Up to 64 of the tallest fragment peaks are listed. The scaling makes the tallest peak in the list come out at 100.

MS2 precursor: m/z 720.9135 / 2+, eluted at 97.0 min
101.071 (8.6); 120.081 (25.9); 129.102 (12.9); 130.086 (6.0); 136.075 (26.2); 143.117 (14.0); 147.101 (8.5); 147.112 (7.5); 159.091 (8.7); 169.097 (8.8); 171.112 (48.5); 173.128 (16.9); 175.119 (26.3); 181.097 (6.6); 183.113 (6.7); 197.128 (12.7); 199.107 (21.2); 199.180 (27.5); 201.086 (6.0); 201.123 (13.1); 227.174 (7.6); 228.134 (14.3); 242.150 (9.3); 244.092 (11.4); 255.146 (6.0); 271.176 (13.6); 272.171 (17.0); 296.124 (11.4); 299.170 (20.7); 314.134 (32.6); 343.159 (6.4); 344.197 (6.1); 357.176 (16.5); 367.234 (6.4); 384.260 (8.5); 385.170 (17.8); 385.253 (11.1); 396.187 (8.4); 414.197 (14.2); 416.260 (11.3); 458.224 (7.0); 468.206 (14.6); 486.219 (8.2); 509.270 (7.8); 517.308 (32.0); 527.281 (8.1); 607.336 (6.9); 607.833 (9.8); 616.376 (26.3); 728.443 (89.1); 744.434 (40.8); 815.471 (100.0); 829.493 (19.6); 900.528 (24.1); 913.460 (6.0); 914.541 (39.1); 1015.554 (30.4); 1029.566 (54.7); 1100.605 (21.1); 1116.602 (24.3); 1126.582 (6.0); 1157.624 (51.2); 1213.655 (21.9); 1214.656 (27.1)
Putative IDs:
1. LGLGADVAQVTGALR (confidence 0.99)
Formula: C62H109N19O20
Monoisotopic mass: 1439.8096 Da
Explained intensity: 48%
Bond coverage: 11 of 14
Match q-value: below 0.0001
Protein match: Matrix metalloproteinase-9 (MMP9, P14780)
Position in protein: 604-618
Organism: Homo sapiens
Measured neutral mass: 1439.812 Da
Annotated peaks: imm(Q) at 101.071; a2 at 143.117; b2 at 171.112; y1 at 175.119; internal GLG at 228.134; internal LGA at 242.150; internal GAD at 244.092; y2-17 at 271.176; internal VAQ at 299.170; internal GADV at 343.159; internal LGAD at 357.176; internal DVAQ at 414.197; y4 at 416.260; b6-18 at 509.270; y5 at 517.308; b6 at 527.281; y6 at 616.376; y7 at 744.434; y8 at 815.471; y9 at 914.541; y10 at 1029.566; y11 at 1100.605; y12 at 1157.624

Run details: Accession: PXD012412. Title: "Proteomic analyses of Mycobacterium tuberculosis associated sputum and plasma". Species in the dataset: Mycobacterium tuberculosis and Homo sapiens. Experimental condition: extract: FASP tryptic digest. Digested with trypsin. The fragmentation method was HCD, and the measurements were made on Q Exactive.